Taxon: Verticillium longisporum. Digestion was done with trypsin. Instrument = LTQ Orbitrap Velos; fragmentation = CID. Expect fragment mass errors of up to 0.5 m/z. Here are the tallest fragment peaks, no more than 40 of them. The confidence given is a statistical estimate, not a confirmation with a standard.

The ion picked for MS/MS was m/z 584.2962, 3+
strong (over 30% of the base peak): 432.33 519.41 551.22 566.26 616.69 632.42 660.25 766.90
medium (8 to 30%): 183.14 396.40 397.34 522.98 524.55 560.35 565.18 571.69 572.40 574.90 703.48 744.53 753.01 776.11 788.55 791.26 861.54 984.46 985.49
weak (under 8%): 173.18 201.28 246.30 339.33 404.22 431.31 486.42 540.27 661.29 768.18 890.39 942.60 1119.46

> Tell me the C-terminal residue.
That is arginine (R).

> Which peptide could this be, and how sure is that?
TVDFNDVVGTALSWAR (confidence 0.99)

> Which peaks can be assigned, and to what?
y14-H2O²⁺ at 766.90, b11-H2O²⁺ at 551.22, y3 at 432.33, y5 at 632.42, y4 at 519.41, b13²⁺ at 660.25, b12²⁺ at 616.69, b11²⁺ or b5-NH3 at 560.35, y14²⁺ at 776.11, y8 at 861.54, y6 at 703.48, b14-H2O²⁺ at 744.53, b7²⁺ at 396.40, b2-H2O at 183.14, y9-H2O at 942.60, a2 at 173.18, b8 at 890.39, b11 at 1119.46, y8²⁺ at 431.31, y2 at 246.30, b2 at 201.28

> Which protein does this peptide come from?
Nuclease S1 (BN1723_014971, A0A0G4MLN1), residues 219 to 234 (not unique: other genes encoding it, 6).

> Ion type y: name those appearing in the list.
y2, y3, y4, y5, y6, y8 and y14.

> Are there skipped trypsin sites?
None present.